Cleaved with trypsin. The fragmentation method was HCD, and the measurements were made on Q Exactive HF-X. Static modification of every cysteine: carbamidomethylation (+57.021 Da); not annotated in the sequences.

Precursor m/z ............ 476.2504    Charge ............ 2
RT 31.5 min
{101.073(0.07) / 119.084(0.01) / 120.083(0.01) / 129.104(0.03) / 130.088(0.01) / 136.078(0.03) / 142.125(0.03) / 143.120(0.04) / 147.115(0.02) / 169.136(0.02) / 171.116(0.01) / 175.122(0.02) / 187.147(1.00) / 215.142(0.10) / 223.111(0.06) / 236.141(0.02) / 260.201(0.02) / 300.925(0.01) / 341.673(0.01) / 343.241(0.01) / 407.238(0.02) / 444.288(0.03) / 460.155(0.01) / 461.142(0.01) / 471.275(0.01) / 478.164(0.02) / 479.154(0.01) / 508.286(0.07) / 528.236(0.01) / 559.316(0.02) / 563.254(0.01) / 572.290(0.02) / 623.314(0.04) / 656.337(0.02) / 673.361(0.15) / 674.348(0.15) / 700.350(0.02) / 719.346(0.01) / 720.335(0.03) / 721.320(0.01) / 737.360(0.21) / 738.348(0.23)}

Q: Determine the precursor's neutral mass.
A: 950.486 Da = 2 × (m/z − 1.00728).

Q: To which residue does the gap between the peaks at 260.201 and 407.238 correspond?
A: Subtraction gives 147.037, which matches the residue mass of methionine (M) with oxidation (147.035).

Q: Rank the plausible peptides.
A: TINDTM[+15.9949]LK
Reliability: 0.99
Lower-ranked matches: n/a

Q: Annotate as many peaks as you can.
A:
147.12  y1
260.20  y2
407.24  y3
508.29  y4
623.31  y5
737.36  y6
215.14  b2
129.10  y1-H2O
130.09  y1-NH3
343.24  y3-CH4SO
444.29  y4-CH4SO
559.32  y5-CH4SO
673.36  y6-CH4SO
719.35  y6-H2O
720.34  y6-NH3
528.24  b5-NH3
187.15  a2
478.16  NDTM[+15.9949] internal

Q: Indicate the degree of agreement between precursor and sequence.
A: The calculated m/z equals 476.2444; accordingly, the error equals +12.6 ppm.

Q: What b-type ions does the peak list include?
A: b2.